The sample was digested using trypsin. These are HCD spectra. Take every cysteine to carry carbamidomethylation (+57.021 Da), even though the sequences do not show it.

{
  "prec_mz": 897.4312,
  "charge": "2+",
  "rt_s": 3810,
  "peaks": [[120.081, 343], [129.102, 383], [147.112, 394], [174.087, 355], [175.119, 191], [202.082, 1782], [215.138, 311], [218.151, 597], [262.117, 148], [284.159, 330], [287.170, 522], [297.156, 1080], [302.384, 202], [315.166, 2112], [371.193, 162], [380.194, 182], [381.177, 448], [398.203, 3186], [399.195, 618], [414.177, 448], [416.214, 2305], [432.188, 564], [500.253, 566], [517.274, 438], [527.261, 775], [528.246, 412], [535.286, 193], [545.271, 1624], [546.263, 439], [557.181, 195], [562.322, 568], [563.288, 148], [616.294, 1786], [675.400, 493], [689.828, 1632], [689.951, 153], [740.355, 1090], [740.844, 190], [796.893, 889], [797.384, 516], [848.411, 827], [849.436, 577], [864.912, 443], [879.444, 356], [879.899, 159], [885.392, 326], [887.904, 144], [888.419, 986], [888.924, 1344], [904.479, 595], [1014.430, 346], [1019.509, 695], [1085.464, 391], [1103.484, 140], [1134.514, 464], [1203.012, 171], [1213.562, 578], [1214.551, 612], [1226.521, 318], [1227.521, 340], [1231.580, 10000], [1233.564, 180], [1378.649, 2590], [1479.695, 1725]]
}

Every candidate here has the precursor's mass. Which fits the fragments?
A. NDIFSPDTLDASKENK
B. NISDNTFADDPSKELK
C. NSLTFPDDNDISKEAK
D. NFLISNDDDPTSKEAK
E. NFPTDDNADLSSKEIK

C, sequence NSLTFPDDNDISKEAK. Matched b and y ions: 2 for A, 4 for B, 18 for C, 4 for D and 3 for E.

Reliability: very strong, 99%
Annotation:
- 120.081: imm. F
- 129.102: y1-H2O
- 147.112: y1
- 174.087: a2
- 202.082: b2
- 215.138: internal LT
- 218.151: y2
- 287.170: a3
- 297.156: b3-H2O
- 315.166: b3
- 398.203: b4-H2O
- 416.214: b4
- 535.286: a5
- 545.271: b5-H2O
- 546.263: b5-NH3
- 557.181: internal PDDND
- 562.322: y5
- 563.288: b5
- 616.294: y11++
- 675.400: y6
- 689.828: y12++
- 740.355: y13++
- 796.893: y14++
- 888.419: precursor-H2O++
- 888.924: precursor-NH3++
- 904.479: y8
- 1019.509: y9
- 1134.514: y10
- 1213.562: y11-H2O
- 1231.580: y11
- 1378.649: y12
- 1479.695: y13